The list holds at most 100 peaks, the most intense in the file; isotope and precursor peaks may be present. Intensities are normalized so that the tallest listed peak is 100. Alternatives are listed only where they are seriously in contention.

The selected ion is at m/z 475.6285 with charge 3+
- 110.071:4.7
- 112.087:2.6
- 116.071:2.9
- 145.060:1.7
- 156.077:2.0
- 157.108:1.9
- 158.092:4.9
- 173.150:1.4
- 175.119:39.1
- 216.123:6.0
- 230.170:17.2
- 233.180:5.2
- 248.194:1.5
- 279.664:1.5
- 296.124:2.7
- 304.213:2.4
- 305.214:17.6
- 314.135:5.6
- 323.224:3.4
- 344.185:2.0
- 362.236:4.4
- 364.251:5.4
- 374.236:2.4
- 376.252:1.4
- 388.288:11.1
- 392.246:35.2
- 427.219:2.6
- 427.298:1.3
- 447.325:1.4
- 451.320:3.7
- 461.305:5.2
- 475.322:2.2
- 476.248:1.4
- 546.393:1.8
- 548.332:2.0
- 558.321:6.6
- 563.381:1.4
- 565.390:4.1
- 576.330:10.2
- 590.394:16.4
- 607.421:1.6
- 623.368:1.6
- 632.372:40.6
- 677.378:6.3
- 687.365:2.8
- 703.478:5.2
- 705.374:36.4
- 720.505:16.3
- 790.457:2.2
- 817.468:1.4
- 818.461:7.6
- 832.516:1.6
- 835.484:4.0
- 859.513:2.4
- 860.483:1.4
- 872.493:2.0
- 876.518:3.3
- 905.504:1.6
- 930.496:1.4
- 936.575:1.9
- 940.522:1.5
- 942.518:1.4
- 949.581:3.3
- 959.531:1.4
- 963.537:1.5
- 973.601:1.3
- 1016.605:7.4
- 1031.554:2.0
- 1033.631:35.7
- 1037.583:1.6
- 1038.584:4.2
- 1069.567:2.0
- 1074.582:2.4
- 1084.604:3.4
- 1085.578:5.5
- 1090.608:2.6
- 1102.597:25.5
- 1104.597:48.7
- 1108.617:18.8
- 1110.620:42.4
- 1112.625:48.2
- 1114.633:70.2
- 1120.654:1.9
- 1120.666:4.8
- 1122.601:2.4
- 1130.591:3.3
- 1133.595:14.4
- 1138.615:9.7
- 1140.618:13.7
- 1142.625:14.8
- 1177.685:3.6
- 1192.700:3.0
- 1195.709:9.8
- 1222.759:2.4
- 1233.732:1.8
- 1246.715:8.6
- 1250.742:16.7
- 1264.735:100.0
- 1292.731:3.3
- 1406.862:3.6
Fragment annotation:
mz,ion
175.119,y(1)
607.421,y(2)
304.213,y(2)(2+)
720.505,y(3)
936.575,y(5)
1033.631,y(6)
392.246,b(1)
576.330,b(3)
705.374,b(4)
818.461,b(5)
157.108,y(1)-H2O
158.092,y(1)-NH3
590.394,y(2)-NH3
703.478,y(3)-NH3
832.516,y(4)-NH3
1016.605,y(6)-NH3
558.321,b(3)-H2O
687.365,b(4)-H2O
1233.732,b(6)-NH3
364.251,a(1)
461.305,a(2)
548.332,a(3)
677.378,a(4)
790.457,a(5)
296.124,internal PSE-H2O
314.135,internal PSE
427.219,internal PSEI
112.087,imm R-NH3
305.214,cleaved tag
Proposed peptides:
1) [TMTpro]-SPSEIK[TMTpro]R	firm
Monoisotopic mass: 1423.8644 Da
Mass error: -0.5 ppm
Intensity explained: 31%
Backbone bonds with an ion: 6 of 6
Order not shown by the fragments: none

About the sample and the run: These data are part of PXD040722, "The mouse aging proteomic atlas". Sample organism: Mus musculus. The digesting enzyme was trypsin. MS/MS acquired on Orbitrap Fusion Lumos.